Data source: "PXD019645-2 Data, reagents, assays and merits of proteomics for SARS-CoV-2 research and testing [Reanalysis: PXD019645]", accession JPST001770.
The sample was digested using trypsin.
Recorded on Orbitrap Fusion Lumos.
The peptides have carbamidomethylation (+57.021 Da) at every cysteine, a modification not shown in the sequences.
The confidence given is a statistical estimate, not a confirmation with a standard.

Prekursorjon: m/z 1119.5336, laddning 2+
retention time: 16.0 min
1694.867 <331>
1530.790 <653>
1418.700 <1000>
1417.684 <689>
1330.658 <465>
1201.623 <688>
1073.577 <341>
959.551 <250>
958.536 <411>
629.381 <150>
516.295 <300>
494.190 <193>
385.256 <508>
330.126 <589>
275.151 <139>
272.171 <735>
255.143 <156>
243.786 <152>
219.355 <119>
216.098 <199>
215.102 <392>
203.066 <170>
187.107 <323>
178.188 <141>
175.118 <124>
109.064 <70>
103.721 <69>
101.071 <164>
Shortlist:
#1 DVDSQYLSEQDSELLMLPR, 99%
Elemental formula: C95H152N24O36S
Precursor error: +0.2 ppm
Intensity explained: 76%
Bonds covered: 13 of 18
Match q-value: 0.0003
Observed mass: 2237.053 Da
Matched peaks: 175.118 is y1 | 272.171 is y2 | 385.256 is y3 | 516.295 is y4 | 629.381 is y5 | 958.536 is y8 | 1073.577 is y9 | 1201.623 is y10 | 1330.658 is y11 | 1417.684 is y12 | 1530.790 is y13 | 215.102 is b2 | 330.126 is b3 | 255.143 is y2-NH3 | 187.107 is a2 | 203.066 is int. DS | 216.098 is int. SQ | 494.190 is int. DSQY | 101.071 is Imm-Q